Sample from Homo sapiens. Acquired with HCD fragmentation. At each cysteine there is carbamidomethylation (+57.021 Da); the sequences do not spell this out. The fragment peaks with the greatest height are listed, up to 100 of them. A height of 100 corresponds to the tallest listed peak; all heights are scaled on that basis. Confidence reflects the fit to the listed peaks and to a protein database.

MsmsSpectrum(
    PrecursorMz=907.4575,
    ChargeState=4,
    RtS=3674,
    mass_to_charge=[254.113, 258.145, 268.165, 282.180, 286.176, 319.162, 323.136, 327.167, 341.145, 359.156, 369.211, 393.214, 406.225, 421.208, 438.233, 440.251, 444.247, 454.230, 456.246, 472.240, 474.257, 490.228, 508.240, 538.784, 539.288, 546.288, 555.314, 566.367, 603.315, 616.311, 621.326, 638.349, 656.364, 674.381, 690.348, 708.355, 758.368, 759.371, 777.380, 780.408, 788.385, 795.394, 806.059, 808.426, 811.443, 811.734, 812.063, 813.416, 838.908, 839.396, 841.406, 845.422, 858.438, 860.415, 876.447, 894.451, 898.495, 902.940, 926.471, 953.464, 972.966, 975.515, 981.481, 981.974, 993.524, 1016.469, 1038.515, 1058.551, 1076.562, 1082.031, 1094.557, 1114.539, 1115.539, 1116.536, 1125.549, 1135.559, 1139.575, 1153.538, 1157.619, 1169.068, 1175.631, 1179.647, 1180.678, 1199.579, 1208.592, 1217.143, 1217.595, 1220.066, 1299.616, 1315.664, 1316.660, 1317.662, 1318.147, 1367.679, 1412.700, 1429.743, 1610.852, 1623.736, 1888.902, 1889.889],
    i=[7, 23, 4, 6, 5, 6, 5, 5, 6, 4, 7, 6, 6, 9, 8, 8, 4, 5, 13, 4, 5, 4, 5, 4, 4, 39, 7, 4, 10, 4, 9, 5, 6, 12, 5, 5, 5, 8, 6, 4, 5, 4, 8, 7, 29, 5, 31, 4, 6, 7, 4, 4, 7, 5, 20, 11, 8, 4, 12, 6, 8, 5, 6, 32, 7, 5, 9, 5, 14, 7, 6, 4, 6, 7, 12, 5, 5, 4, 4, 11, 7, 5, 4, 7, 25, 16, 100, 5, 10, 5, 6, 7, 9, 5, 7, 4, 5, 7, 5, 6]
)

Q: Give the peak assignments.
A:
m/z 546.29: y(5)+
m/z 674.38: y(6)+ +K
m/z 811.44: y(7)+ +H
m/z 406.23: y(7)++
m/z 926.47: y(8)+ +N[+0.9840]
m/z 1139.58: y(10)+ +NV
m/z 1299.62: y(11)+ +C
m/z 1412.70: y(12)+ +I
m/z 788.39: y(13)++ +Y
m/z 838.91: y(14)++ +T
m/z 902.94: y(15)++ +Q
m/z 953.46: y(16)++ +T
m/z 981.97: y(17)++ +G
m/z 1038.52: y(18)++ +L
m/z 1082.03: y(19)++ +S
m/z 1125.55: y(20)++ +S
m/z 1169.07: y(21)++ +S
m/z 1217.60: y(22)++ +P
m/z 812.06: y(22)+++
m/z 1317.66: y(24)++ +TV
m/z 258.15: b(3)+ +SGL
m/z 421.21: b(4)+ +Y
m/z 508.24: b(5)+ +S
m/z 621.33: b(6)+ +L
m/z 708.36: b(7)+ +S
m/z 795.39: b(8)+ +S
m/z 894.45: b(9)+ +V
m/z 993.52: b(10)+ +V
m/z 656.36: y(6)-H2O+
m/z 1888.90: y(16)-NH3+
m/z 972.97: y(17)-H2O++
m/z 1116.54: y(20)-H2O++
m/z 1208.59: y(22)-H2O++
m/z 490.23: b(5)-H2O+
m/z 603.32: b(6)-H2O+
m/z 690.35: b(7)-H2O+
m/z 777.38: b(8)-H2O+
m/z 876.45: b(9)-H2O+
m/z 975.52: b(10)-H2O+
m/z 1076.56: b(11)-H2O+
m/z 1175.63: b(12)-H2O+
m/z 393.21: a(4)+
m/z 268.17: int(SVV-H2O)
m/z 286.18: int(SVV)
m/z 359.16: int(PSSS)
m/z 472.24: int(PSSSL)

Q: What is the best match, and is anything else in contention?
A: SGLYSLSSVVTVPSSSLGTQTYICNVN[+0.9840]HKPSNTK - 95%

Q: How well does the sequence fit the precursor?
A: Theoretical m/z 907.4556; mass error +2.1 ppm.

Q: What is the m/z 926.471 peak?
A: The peak at m/z 926.471 is y(8)+: the last 8 residues (NHKPSNTK), charge 1+.